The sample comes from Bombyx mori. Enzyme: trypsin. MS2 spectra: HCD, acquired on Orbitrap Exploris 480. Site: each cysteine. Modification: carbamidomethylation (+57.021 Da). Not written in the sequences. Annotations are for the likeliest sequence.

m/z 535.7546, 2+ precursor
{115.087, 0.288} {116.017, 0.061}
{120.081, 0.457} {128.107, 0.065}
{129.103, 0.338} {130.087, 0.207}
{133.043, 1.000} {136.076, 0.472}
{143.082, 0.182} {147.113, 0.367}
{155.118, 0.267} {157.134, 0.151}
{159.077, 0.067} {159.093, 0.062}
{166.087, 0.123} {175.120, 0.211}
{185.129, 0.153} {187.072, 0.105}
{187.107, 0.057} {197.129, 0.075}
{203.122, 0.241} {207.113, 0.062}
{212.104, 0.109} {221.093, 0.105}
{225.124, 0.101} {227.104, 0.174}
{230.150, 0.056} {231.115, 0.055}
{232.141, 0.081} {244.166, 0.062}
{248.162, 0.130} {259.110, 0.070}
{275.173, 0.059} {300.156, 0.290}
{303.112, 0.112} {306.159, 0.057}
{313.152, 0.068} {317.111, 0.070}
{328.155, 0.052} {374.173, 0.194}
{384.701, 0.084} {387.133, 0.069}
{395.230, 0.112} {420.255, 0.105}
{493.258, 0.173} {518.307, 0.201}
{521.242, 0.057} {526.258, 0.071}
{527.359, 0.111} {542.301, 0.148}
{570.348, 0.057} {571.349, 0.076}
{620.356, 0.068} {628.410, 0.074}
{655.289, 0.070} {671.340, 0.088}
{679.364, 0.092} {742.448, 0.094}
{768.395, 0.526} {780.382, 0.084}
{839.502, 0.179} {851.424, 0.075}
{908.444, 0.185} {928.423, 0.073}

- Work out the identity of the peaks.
  147.11 [y(1) +K]; 248.16 [y(2) +T]; 395.23 [y(3) +F]; 542.30 [y(4) +F]; 671.34 [y(5) +E]; 768.40 [y(6) +P]; 384.70 [y(6)(2+)]; 928.42 [y(7) +C]; 143.08 [b(2) +AA]; 303.11 [b(3) +C]; 129.10 [y(1)-H2O]; 130.09 [y(1)-NH3]; 230.15 [y(2)-H2O]; 115.09 [a(2)]; 374.17 [int PEF]; 387.13 [int CPE]; 521.24 [int PEFF]; 120.08 [F immonium]; 133.04 [C(cam) immonium]

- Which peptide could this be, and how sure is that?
  AACPEFFTK (prob. 0.99)

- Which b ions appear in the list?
  b2 and b3.

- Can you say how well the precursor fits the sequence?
  The error is +4.1 ppm, given a calculated m/z of 535.7524.

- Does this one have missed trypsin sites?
  No.

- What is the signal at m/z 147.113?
  The annotation at m/z 147.113 is y(1), which stands for the last residue (K), charge 1+.